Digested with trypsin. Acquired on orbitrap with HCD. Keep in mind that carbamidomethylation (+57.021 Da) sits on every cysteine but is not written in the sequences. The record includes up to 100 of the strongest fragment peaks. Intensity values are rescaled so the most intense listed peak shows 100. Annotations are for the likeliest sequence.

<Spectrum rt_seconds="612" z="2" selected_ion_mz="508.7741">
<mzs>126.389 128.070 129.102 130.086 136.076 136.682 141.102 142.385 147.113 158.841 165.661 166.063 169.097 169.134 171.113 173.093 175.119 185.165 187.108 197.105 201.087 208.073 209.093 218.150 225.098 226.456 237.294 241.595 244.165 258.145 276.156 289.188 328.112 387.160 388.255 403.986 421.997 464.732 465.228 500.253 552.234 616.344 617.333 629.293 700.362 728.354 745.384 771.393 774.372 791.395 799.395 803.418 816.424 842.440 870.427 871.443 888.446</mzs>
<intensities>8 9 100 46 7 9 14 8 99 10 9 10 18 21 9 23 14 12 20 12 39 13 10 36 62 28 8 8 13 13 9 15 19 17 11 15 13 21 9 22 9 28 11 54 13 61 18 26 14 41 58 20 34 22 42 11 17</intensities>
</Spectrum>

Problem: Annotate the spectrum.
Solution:
  129.102 y1-H2O+
  147.113 y1+
  728.354 b6+
  799.395 b7+
  629.293 b5+
  130.086 y1-NH3+
  870.427 b8+
  218.150 y2+
  842.440 y8-H2O+
  500.253 b4+
  387.160 b3+
  289.188 y3+
  700.362 a6+
  388.255 y4+

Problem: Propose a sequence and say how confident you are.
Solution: RDDLEVAAK
Probability correct: 0.99

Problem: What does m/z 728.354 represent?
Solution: The identity of the m/z 728.354 peak is b6+: the first 6 residues (RDDLEV), charge 1+.